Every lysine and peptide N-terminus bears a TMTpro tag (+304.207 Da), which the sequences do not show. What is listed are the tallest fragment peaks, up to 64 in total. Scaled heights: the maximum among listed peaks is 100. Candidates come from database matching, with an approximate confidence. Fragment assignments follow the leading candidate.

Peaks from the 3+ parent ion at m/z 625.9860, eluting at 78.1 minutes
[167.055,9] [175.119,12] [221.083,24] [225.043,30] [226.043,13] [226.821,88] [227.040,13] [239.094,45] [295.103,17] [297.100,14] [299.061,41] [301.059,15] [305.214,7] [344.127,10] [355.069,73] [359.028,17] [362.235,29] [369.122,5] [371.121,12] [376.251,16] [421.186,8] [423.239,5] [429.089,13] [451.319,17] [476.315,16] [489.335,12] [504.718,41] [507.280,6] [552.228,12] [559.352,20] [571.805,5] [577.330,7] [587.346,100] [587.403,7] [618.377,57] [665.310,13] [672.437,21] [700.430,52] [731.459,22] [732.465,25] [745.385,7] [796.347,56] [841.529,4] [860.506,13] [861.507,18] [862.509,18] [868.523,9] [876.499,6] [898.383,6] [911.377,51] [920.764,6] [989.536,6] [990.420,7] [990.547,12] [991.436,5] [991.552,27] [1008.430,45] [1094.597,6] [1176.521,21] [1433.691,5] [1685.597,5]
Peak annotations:
- y1, 175.119
- intact tag, 305.214
- int. PN[Deamidated]M, 344.127
- b1, 362.235
- y3, 421.186
- y8^2, 504.718
- y4, 552.228
- a3, 559.352
- b3, 587.346
- y5, 665.310
- a4, 672.437
- b4, 700.430
- y6, 796.347
- b6, 868.523
- y7, 911.377
- y8-H2O, 990.420
- y8, 1008.430
- y10, 1176.521
Ranked matches:
1) GPQLPAPN[Deamidated]MLMMDR (prob. 99%)
Monoisotopic mass: 1874.9377 Da
Precursor error: -0.8 ppm
Explained intensity: 40%
Cleavages seen: 10 of 13
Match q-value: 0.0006

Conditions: The protease used was trypsin. Acquisition instrument: Orbitrap Fusion Lumos.